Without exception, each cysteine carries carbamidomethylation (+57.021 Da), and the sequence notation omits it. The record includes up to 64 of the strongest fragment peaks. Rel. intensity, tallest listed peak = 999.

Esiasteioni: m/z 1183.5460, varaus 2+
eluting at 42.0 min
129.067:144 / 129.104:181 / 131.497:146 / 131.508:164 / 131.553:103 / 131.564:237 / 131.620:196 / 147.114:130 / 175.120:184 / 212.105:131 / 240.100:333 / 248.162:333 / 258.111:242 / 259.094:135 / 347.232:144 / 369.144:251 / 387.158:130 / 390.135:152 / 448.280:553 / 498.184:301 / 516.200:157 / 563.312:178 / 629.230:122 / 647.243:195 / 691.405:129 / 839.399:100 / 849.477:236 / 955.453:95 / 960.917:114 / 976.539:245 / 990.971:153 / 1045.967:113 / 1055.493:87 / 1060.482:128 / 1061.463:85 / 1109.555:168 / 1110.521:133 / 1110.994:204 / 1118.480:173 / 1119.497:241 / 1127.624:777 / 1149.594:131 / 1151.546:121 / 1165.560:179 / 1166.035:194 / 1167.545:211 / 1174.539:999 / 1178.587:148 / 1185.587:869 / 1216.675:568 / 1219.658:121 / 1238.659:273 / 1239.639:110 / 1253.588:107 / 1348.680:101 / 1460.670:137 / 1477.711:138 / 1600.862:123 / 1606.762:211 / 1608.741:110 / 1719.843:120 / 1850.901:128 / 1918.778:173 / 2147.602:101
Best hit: EQEEMIEEENEREKDTVTK
Match confidence: secure
Modifications: none
Error: +7.7 ppm
Source protein: Mrs7p (MRS7, A0A1D8PCG9)
Location: 425-443
Neutral mass: 2365.077 Da
Peaks accounted for:
mz,ion
147.11,y1
248.16,y2
347.23,y3
448.28,y4
563.31,y5
691.41,y6
976.54,y8
1219.66,y10
1348.68,y11
1477.71,y12
1606.76,y13
1719.84,y14
1850.90,y15
258.11,b2
387.16,b3
516.20,b4
647.24,b5
1918.78,b15
129.10,y1-H2O
1460.67,y12-NH3
1045.97,y17-H2O 2+
1110.52,y18-NH3 2+
240.10,b2-H2O
369.14,b3-H2O
498.18,b4-H2O
629.23,b5-H2O
1174.54,p-H2O 2+
259.09,internal EE
390.14,internal EEM

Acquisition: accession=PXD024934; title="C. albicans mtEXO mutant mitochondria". The sample derives from Candida albicans. Conditions of this sample: material: isolated mitochondria; extract: FASP trypsin digest. Proteolysis: trypsin. MS2 spectra: HCD, acquired on LTQ Orbitrap Elite.